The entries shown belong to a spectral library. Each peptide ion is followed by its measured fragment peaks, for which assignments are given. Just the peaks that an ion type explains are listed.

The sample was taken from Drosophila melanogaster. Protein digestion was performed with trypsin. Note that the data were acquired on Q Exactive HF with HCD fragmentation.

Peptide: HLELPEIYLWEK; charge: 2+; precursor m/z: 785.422
251.151 ... 100 "b2"
110.072 ... 95 "immonium H"
223.156 ... 75 "a2"
362.182 ... 54 "b3-H2O"
1077.558 ... 47 "y8"
159.092 ... 39 "immonium W"
493.279 ... 32 "b4"
462.236 ... 32 "y3"
147.113 ... 31 "y1"
380.193 ... 29 "b3"
136.076 ... 28 "immonium Y"
129.102 ... 26 "y1-H2O"
1319.688 ... 26 "y10"
130.086 ... 24 "y1-NH3"
832.457 ... 22 "b7"
1108.611 ... 21 "b9"
995.519 ... 21 "b8"
575.317 ... 19 "y4"
340.186 ... 19 "int ELP"
738.385 ... 17 "y5"
258.144 ... 15 "y2-H2O"
243.135 ... 15 "int LE"
719.372 ... 15 "b6"
503.250 ... 15 "int PEIY"
276.156 ... 9 "y2"
1190.637 ... 9 "y9"
616.337 ... 9 "int PEIYL"
1432.760 ... 9 "y11"
227.103 ... 7 "int PE"
277.155 ... 6 "int IY"
Estimated probability: 99%

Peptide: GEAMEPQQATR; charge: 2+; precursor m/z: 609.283
700.374 ... 100 "y6"
187.072 ... 32 "b2"
258.109 ... 31 "b3"
829.419 ... 23 "y7"
350.690 ... 14 "y6^2+"
159.076 ... 14 "a2"
175.089 ... 8 "int AM-CO"
1031.487 ... 5 "y9"
960.456 ... 5 "y8"
203.085 ... 5 "int AM"
175.119 ... 4 "y1"
475.266 ... 3 "y4"
102.055 ... 3 "immonium E"
261.092 ... 3 "int ME"
201.086 ... 3 "int EA"
104.054 ... 3 "immonium M"
230.114 ... 2 "a3"
Estimated probability: 99%

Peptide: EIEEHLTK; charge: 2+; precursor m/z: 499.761
215.139 ... 100 "a2"
86.097 ... 97 "immonium L/I"
147.113 ... 58 "y1"
102.055 ... 53 "a1"
129.103 ... 49 "y1-H2O"
756.386 ... 48 "y6"
84.081 ... 42 "immonium K-NH3"
130.086 ... 38 "y1-NH3"
110.072 ... 37 "immonium H"
248.161 ... 34 "y2"
84.045 ... 34 "immonium E-H2O"
620.267 ... 27 "b5-H2O"
490.756 ... 26 "p-H2O^2+"
361.245 ... 25 "y3"
627.345 ... 22 "y5"
243.133 ... 21 "b2"
225.124 ... 12 "b2-H2O"
396.150 ... 10 "int EEH"
491.249 ... 9 "p-NH3^2+"
378.142 ... 9 "int EEH-H2O"
369.692 ... 9 "y6-H2O^2+"
509.239 ... 8 "int IEEH"
Estimated probability: 95%

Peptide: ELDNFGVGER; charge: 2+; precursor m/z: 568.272
517.273 ... 100 "y5"
86.097 ... 81 "immonium L/I"
361.183 ... 63 "y3"
215.139 ... 60 "a2"
893.412 ... 43 "y8"
664.341 ... 38 "y6"
175.119 ... 35 "y1"
778.386 ... 27 "y7"
120.081 ... 21 "immonium F"
460.252 ... 19 "y4"
225.123 ... 19 "b2-H2O"
230.077 ... 16 "int DN"
84.045 ... 16 "immonium E-H2O"
102.055 ... 15 "a1"
876.383 ... 12 "y8-NH3"
340.149 ... 12 "b3-H2O"
601.261 ... 11 "b5-H2O"
88.040 ... 11 "immonium D"
87.056 ... 8 "immonium N"
187.071 ... 7 "int GE"
243.134 ... 7 "b2"
158.093 ... 6 "y1-NH3"
761.361 ... 6 "y7-NH3"
454.193 ... 6 "b4-H2O"
Estimated probability: 99%

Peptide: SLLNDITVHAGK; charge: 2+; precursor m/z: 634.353
173.128 ... 100 "a2"
201.123 ... 68 "b2"
110.072 ... 44 "immonium H"
412.227 ... 37 "y4"
954.496 ... 36 "y9"
612.345 ... 32 "y6"
840.459 ... 21 "y8"
343.161 ... 20 "int LND"
725.428 ... 18 "y7"
1067.584 ... 18 "y10"
147.113 ... 9 "y1"
275.171 ... 8 "y3"
411.221 ... 8 "b4-NH3"
228.134 ... 8 "int LN"
130.087 ... 7 "y1-NH3"
204.134 ... 6 "y2"
314.208 ... 6 "b3"
183.113 ... 6 "b2-H2O"
511.297 ... 6 "y5"
129.103 ... 6 "y1-H2O"
186.123 ... 5 "y2-H2O"
209.103 ... 4 "int HA"
Estimated probability: 99%

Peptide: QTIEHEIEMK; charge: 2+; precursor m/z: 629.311
278.153 ... 100 "y2"
147.113 ... 87 "y1"
129.102 ... 83 "y1-H2O"
620.802 ... 73 "p-NH3^2+"
963.445 ... 55 "b8-NH3"
130.086 ... 54 "y1-NH3"
721.317 ... 52 "b6-NH3"
212.103 ... 49 "b2-H2O"
620.307 ... 47 "p-H2O^2+"
786.381 ... 47 "y6"
110.072 ... 38 "immonium H"
509.237 ... 37 "int IEHE"
481.732 ... 34 "b8-H2O^2+"
915.422 ... 33 "y7"
834.401 ... 32 "b7-NH3"
102.055 ... 30 "immonium E"
649.320 ... 30 "y5"
1028.509 ... 30 "y8"
389.186 ... 29 "y3-H2O"
592.274 ... 27 "b5-NH3"
720.333 ... 26 "b6-H2O"
230.114 ... 25 "b2"
520.279 ... 25 "y4"
104.053 ... 25 "immonium M"
962.456 ... 24 "b8-H2O"
213.087 ... 20 "b2-NH3"
267.109 ... 20 "int EH"
393.695 ... 17 "y6^2+"
101.071 ... 15 "a1"
407.194 ... 15 "y3"
454.228 ... 14 "b4-H2O"
260.143 ... 14 "y2-H2O"
325.184 ... 13 "b3-H2O"
396.152 ... 13 "int EHE"
202.118 ... 13 "a2"
360.671 ... 12 "b6-H2O^2+"
833.414 ... 12 "b7-H2O"
591.289 ... 11 "b5-H2O"
Estimated probability: 99%